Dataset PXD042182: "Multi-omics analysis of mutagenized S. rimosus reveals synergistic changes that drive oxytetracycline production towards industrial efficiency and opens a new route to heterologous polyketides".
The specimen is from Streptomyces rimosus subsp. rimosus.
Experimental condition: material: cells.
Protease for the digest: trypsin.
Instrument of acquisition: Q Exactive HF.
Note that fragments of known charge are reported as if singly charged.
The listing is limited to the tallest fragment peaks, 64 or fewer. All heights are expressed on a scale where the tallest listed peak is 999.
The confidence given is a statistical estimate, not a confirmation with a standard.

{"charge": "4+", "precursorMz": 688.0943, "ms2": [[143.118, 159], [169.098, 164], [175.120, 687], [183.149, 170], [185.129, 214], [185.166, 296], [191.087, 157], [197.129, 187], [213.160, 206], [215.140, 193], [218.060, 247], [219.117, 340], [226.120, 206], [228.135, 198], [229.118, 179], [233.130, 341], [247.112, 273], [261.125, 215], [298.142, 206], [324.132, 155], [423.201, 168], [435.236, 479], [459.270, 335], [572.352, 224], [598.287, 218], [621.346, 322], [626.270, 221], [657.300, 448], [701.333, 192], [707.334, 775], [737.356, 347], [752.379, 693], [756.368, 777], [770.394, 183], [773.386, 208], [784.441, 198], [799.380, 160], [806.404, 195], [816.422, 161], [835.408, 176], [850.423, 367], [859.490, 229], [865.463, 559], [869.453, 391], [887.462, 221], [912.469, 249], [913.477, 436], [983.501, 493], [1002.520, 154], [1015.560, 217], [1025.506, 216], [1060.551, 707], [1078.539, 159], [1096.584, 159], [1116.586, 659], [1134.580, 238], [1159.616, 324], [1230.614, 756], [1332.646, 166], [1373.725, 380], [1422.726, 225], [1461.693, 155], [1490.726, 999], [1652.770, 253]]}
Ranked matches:
* GEHVYAVLNLYPYNGGHLMSVPYR: 99%
Modified residues: none
Elemental formula: C127H185N33O34S
Share of listed intensity explained: 39%
Species: Streptomyces rimosus
Measured neutral mass: 2748.348 Da
Residues whose order the peaks leave open: G1-H3, Y5-A6, P12-Y13, N14-G16, S20-V21, P22-Y23
Peak annotations:
| m/z | ion |
|---|---|
| 175.120 | y1 |
| 324.132 | b3 |
| 423.201 | b4 |
| 435.236 | y3 |
| 621.346 | y5 |
| 626.270 | internal PYNGGH |
| 657.300 | b6 |
| 737.356 | y13-NH3^2+ |
| 752.379 | y6 |
| 756.368 | b7 |
| 865.463 | y7 |
| 869.453 | b8 |
| 983.501 | b9 |
| 1002.520 | y8 |
| 1096.584 | b10 |
| 1230.614 | y11 |
| 1490.726 | y13 |